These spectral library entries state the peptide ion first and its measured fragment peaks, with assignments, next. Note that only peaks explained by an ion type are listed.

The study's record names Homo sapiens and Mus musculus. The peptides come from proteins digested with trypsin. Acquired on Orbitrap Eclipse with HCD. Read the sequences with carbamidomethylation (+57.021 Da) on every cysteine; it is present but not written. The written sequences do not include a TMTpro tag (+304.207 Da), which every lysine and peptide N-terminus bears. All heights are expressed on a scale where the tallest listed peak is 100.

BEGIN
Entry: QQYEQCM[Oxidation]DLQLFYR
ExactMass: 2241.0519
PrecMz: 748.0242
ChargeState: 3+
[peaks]
1) [136.076,69%] <Y immonium>
2) [158.092,6%] <y1-NH3>
3) [175.119,29%] <y1>
4) [242.150,9%] <int LQ>
5) [263.070,6%] <int M[Oxidation]D>
6) [305.215,20%] <whole tag>
7) [321.156,15%] <y2-NH3>
8) [338.182,25%] <y2>
9) [405.278,12%] <a1>
10) [423.101,10%] <int CM[Oxidation]D>
11) [433.273,84%] <b1>
12) [468.225,8%] <y3-NH3>
13) [485.251,29%] <y3>
14) [533.337,18%] <a2>
15) [561.332,100%] <b2>
16) [598.335,27%] <y4>
17) [696.400,16%] <a3>
18) [709.368,7%] <y5-NH3>
19) [724.395,36%] <b3>
20) [726.393,28%] <y5>
21) [825.442,8%] <a4>
22) [839.477,38%] <y6>
23) [853.437,36%] <b4>
24) [954.503,28%] <y7>
25) [981.495,13%] <b5>
26) [1037.541,21%] <y8-CH4SO>
27) [1197.571,21%] <y9-CH4SO>
28) [1325.629,6%] <y10-CH4SO>
END
Certainty: near certain, 99%